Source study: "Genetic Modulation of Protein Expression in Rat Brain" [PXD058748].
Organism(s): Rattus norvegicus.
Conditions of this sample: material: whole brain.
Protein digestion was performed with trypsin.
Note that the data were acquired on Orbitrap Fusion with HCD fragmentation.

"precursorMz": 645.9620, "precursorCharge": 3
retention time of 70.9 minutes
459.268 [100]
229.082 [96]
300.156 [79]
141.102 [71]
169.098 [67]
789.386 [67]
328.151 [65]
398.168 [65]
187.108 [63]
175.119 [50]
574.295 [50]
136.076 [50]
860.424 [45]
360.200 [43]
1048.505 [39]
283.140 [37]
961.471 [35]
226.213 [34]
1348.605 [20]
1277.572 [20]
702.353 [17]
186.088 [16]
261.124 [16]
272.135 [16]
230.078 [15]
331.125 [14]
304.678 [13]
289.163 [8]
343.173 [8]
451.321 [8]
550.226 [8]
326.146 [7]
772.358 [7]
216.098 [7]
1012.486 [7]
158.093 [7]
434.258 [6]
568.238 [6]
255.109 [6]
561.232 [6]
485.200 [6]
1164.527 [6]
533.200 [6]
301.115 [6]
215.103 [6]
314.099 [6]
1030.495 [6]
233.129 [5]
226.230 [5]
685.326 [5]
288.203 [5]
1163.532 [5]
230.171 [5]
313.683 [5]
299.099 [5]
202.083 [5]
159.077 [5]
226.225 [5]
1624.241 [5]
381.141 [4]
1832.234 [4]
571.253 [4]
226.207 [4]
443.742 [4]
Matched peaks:
175.119	y_1 +R
289.163	y_2 +N
360.200	y_3 +A
459.268	y_4 +V
574.295	y_5 +D
702.353	y_6 +Q
789.386	y_7 +S
860.424	y_8 +A
961.471	y_9 +T
1048.505	y_10 +S
1163.532	y_11 +D
1277.572	y_12 +N
1348.605	y_13 +A
229.082	b_2 +(+42.01)-AD
328.151	b_3 +V
158.093	y_1-NH3
272.135	y_2-NH3
343.173	y_3-NH3
685.326	y_6-NH3
772.358	y_7-NH3
1030.495	y_10-H2O
300.156	a_3
141.102	int PA-CO
159.077	int AS
169.098	int PA
186.088	int AN
187.108	int DV-CO
202.083	int ND-CO
215.103	int DV
216.098	int SQ
230.078	int ND
233.129	int YP-CO
261.124	int YP
283.140	int PAN
301.115	int AND
331.125	int SQD
398.168	int PAND
485.200	int PANDS
136.076	imm(Y)
1164.527	y_11+i
Potential peptides:
  (+42.01)-ADVYPANDSTASQDVANR: 99%
Calculated monoisotopic mass: 1934.8606 Da
Precursor mass error: +1.8 ppm
Matched intensity: 88%
Bonds covered: 15 of 17
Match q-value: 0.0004
From protein: Protein kinase C alpha type (Prkca, P05696)